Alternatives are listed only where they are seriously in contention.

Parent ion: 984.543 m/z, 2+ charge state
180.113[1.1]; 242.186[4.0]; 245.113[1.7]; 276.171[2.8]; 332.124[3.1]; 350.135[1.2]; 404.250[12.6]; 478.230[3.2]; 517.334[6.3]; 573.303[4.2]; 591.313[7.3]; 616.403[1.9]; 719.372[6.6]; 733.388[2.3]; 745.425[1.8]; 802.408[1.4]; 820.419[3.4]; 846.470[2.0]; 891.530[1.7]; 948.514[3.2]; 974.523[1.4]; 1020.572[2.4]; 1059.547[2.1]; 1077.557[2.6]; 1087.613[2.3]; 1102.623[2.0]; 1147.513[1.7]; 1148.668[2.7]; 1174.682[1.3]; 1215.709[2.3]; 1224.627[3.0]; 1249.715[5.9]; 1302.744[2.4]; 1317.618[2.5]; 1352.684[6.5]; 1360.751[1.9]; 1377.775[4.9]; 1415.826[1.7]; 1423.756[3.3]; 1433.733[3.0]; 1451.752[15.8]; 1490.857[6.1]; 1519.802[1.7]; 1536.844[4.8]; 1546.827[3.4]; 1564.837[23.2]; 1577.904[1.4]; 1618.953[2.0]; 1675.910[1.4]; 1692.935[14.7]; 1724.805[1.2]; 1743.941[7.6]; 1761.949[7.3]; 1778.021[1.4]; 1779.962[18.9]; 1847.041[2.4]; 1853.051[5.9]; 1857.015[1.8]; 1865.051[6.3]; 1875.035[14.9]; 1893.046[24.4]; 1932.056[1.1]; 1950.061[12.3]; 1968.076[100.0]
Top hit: DSFKLQTKEFQVLKSLG
How sure: firm, 99%
Modified residues: none; Explained intensity: 86%; Cleavages seen: 15 of 16; Source protein: Beta-galactoside alpha-2,6-sialyltransferase 1 (ST6GAL1, P15907); Protein positions: 36-52; Neutral mass: 1967.071 Da; Order not fixed by the main ion series: S2-F3
Assignments: 404.25 -> y4; 517.33 -> y5; 616.40 -> y6; 891.53 -> y8; 1020.57 -> y9; 1148.67 -> y10; 1249.72 -> y11; 1377.78 -> y12; 1490.86 -> y13; 1618.95 -> y14; 1853.05 -> y16; 350.14 -> b3; 478.23 -> b4; 591.31 -> b5; 719.37 -> b6; 820.42 -> b7; 948.51 -> b8; 1077.56 -> b9; 1224.63 -> b10; 1352.68 -> b11; 1451.75 -> b12; 1564.84 -> b13; 1692.94 -> b14; 1779.96 -> b15; 1893.05 -> b16; 1360.75 -> y12-NH3; 332.12 -> b3-H2O; 573.30 -> b5-H2O; 802.41 -> b7-H2O; 1059.55 -> b9-H2O; 1433.73 -> b12-H2O; 1546.83 -> b13-H2O; 1675.91 -> b14-NH3; 1761.95 -> b15-H2O; 1875.04 -> b16-H2O; 1423.76 -> a12; 1536.84 -> a13; 1865.05 -> a16; 1968.08 -> p; 242.19 -> int KL; 276.17 -> int FK

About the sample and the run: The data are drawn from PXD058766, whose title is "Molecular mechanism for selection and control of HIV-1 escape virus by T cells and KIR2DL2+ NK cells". Organisms in this study: Homo sapiens and Human immunodeficiency virus 1. Recorded for this sample: strain: CD4.221-C*12:02; material: B lymphoblastoid cells; treatment: HIV-1 NL4-3 PolV472A infection; genotype: virus Pol V472A mutant; time: 3 days post infection; extract: HLA class I peptides (W6/32 immunoprecipitation); fraction: even fraction pool. Peptides analyzed as is, no protease digest. Measurements were performed with Q Exactive HF as the instrument.